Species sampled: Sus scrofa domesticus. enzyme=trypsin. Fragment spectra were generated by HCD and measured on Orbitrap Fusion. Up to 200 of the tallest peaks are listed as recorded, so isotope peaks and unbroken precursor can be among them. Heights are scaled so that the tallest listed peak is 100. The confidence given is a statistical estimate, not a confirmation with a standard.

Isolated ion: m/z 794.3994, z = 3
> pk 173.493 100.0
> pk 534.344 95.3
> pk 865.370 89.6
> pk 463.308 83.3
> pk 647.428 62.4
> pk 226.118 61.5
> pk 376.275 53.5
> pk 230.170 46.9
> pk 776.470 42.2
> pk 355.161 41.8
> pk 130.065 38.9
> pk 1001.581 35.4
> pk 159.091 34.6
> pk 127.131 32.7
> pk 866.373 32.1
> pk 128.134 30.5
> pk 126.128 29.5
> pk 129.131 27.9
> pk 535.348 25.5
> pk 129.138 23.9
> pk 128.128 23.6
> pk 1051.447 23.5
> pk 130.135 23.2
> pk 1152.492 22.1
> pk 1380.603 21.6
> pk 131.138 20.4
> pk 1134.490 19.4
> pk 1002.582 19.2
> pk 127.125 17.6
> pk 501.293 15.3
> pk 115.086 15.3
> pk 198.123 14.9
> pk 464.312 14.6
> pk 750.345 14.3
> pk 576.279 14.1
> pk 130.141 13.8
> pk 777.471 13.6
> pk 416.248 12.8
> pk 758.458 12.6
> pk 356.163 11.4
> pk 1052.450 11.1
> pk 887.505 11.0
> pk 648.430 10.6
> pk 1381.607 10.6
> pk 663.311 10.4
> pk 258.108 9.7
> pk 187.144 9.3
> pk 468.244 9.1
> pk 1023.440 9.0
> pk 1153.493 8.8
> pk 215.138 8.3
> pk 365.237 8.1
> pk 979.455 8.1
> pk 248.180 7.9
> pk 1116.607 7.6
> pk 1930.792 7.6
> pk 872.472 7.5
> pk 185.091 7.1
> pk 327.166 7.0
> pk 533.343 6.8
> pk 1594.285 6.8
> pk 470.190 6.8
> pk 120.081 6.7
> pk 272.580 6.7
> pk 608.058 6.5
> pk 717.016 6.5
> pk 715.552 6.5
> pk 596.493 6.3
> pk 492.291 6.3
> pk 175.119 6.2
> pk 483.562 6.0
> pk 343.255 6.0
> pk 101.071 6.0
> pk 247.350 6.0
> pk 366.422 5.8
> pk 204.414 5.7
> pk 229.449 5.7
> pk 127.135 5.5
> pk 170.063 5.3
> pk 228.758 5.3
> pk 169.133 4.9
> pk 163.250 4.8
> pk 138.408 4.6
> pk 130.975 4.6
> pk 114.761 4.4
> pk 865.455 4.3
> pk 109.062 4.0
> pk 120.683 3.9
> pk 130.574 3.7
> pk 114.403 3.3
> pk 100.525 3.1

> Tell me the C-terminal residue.
Lysine (K)

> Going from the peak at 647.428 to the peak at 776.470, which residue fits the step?
The two peaks differ by 129.042; this matches glutamate (E), residue mass 129.043.

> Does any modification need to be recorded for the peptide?
Yes, it bears a TMT 6/10/11-plex tag on the N-terminus, carbamidomethylation on C2 and a TMT 6/10/11-plex tag on K16.

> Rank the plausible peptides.
[TMT6plex]-WC[Carbamidomethyl]SSDWTLDPQELASK[TMT6plex]
Estimated probability: 99%

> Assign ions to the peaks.
imm. Q (101.071) | tag reporter (126.128) | tag reporter (127.125) | tag reporter (127.131) | tag reporter (127.135) | tag reporter (128.128) | tag reporter (128.134) | tag reporter (129.131) | tag reporter (129.138) | tag reporter (130.135) | tag reporter (130.141) | tag reporter (131.138) | imm. W (159.091) | internal-TL-CO (187.144) | internal-PQ-CO (198.123) | internal-TL (215.138) | internal-PQ (226.118) | intact tag (230.170) | internal-QE (258.108) | internal-PQE (355.161) | internal-PQE isotope (356.163) | y1 (376.275) | b1 (416.248) | y2 (463.308) | y2 isotope (464.312) | internal-PQEL (468.244) | internal-DPQE (470.190) | y7-H2O++ (492.291) | y7++ (501.293) | y3 (534.344) | y3 isotope (535.348) | b2 (576.279) | y4 (647.428) | y4 isotope (648.430) | b3 (663.311) | b4 (750.345) | y5-H2O (758.458) | y5 (776.470) | y5 isotope (777.471) | b5 (865.370) | b5 isotope (866.373) | y6-NH3 (887.505) | y7 (1001.581) | y7 isotope (1002.582) | b6 (1051.447) | b6 isotope (1052.450) | y8 (1116.607) | b7-H2O (1134.490) | b7 (1152.492) | b7 isotope (1153.493) | b9 (1380.603) | b9 isotope (1381.607)

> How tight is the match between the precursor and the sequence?
The calculated value is m/z 794.3998, and the resulting error is -0.5 ppm.